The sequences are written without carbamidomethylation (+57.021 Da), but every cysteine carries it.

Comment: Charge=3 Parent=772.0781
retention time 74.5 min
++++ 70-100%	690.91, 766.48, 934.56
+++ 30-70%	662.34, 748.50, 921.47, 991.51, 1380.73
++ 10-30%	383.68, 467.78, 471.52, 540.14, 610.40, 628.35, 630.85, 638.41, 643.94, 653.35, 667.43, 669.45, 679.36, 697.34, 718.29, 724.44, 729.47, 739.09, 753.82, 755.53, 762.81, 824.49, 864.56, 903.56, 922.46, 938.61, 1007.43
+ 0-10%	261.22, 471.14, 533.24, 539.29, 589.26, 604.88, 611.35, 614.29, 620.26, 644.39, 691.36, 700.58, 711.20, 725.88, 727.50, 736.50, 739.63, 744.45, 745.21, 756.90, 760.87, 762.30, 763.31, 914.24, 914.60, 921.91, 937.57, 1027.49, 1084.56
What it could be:
  IFLHHSSVPFSAGPAPPTPIGGK (confidence 90%)
Modifications: none
Elemental formula: C109H164N28O28
Mass error: -6.3 ppm
Backbone bonds with an ion: 7 of 22
Protein match: Uncharacterized protein (AB1Y20_018236, A0AB34JP17)
Protein's organism: Prymnesium parvum
Neutral mass: 2313.212 Da
Identified fragments: 690.91 [b13 2+]; 934.56 [y10]; 766.48 [y8]; 991.51 [y11]; 921.47 [b8]; 1380.73 [b13]; 662.34 [b12 2+]; 748.50 [y8-H2O]; 697.34 [y15 2+]; 467.78 [y10 2+]; 653.35 [b12-H2O 2+]; 669.45 [y7]; 903.56 [b8-H2O]; 1027.49 [y21 2+ or b20 2+]; 261.22 [y3 or b2]; 739.63 [b14 2+]; 1084.56 [b22 2+]

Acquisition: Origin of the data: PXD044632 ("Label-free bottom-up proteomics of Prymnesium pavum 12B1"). Source species: Prymnesium parvum. The sample: strain: 12B1; material: lyophilized cell pellet; extract: tryptic peptides (urea/SDS lysate). Protein cleavage by trypsin. Fragmentation was carried out by CID, with Orbitrap Fusion as the instrument. Low-resolution MS/MS; allow 0.5 m/z on fragment masses.